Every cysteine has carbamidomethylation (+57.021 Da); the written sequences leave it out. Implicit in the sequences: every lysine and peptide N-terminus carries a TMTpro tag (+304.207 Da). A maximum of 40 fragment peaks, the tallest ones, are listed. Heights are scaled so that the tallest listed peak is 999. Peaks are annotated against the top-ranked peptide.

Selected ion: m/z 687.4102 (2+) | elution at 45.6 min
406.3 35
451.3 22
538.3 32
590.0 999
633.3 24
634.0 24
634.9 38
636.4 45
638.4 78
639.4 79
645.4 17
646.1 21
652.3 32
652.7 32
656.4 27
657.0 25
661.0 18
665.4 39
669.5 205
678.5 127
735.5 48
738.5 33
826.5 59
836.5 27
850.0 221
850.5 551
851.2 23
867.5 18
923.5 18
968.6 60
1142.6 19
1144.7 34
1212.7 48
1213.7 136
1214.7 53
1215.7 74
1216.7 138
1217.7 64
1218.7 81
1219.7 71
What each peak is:
850.5	y5-NH3
678.5	precursor-H2O²⁺
639.4	y3
968.6	y6
735.5	b4
636.4	b3
406.3	b1
738.5	y4
538.3	y2
836.5	b5
451.3	y1
923.5	b6
867.5	y5
What it could be:
- TTEVTSK	99%
Molecular formula: C47[13C]14H106N10[15N]4O20 | Monoisotopic mass: 1372.8059 Da | Intensity explained: 30% | Bonds covered: 6 of 6 | Source protein: Cytidylate kinase (cmk, A0A291Q5A8) | Residues: 99-105 | Order not fixed by the main ion series: none

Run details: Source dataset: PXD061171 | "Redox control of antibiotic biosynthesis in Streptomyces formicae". The sample originates from Streptomyces formicae. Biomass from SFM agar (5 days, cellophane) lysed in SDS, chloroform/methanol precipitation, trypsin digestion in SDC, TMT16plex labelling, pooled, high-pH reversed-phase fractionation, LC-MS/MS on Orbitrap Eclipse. Sample details: material: whole-cell biomass; medium: SFM agar; time: 5 days growth. The peptides result from digestion with trypsin. Recorded with CID fragmentation (instrument: Orbitrap Eclipse). The fragment scans are low resolution (about ±0.5 m/z).